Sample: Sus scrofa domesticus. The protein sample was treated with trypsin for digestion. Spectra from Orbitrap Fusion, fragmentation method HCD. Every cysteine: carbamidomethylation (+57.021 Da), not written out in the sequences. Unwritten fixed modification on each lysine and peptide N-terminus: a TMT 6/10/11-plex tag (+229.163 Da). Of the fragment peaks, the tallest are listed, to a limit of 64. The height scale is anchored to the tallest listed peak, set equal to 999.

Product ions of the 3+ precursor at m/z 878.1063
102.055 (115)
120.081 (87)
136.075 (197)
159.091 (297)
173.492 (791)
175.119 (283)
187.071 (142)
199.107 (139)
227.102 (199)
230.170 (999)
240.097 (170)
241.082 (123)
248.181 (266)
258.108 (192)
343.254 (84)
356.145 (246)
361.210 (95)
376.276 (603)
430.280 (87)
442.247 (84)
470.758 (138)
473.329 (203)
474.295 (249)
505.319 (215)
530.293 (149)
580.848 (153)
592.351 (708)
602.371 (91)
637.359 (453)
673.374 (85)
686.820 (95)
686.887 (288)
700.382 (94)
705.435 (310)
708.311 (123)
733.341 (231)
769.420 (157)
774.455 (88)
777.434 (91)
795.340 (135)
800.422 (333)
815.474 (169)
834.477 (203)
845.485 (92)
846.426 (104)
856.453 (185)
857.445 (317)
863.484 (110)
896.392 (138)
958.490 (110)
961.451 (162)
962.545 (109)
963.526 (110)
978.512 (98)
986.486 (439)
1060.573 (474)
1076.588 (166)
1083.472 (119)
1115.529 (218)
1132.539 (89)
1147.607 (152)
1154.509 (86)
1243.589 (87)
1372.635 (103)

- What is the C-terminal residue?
  Residue: lysine (K).

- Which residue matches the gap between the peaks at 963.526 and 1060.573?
  The two peaks differ by 97.047; this matches proline (P), residue mass 97.053.

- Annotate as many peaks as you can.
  [(376.276, "y1 +K"), (505.319, "y2 +E"), (592.351, "y3 +S"), (705.435, "y4 +I"), (834.477, "y5 +E"), (963.526, "y6 +E"), (1060.573, "y7 +P"), (1147.607, "y8 +S"), (361.210, "b1 +M"), (474.295, "b2 +L"), (637.359, "b3 +Y"), (800.422, "b4 +Y"), (857.445, "b5 +G"), (986.486, "b6 +E"), (1115.529, "b7 +E"), (1243.589, "b8 +Q"), (1372.635, "b9 +E"), (958.490, "a6"), (356.145, "int. PEE"), (102.055, "imm. E"), (136.075, "imm. Y"), (230.170, "cleaved tag")]

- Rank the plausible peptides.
  MLYYGEEQELSPEEISEK
Conf.: 99%

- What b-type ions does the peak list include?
  b1, b2, b3, b4, b5, b6, b7, b8 and b9.

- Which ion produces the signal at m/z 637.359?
  The peak at m/z 637.359 is the ion b3, which here means the first 3 residues (MLY), charge 1+.

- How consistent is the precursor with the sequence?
  The error is -2.3 ppm relative to the theoretical m/z of 878.1083.

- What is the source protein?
  Laminin subunit alpha-4 (A0A4X1V4N3), residues 402 to 419 (other genes whose proteins hold it: 26).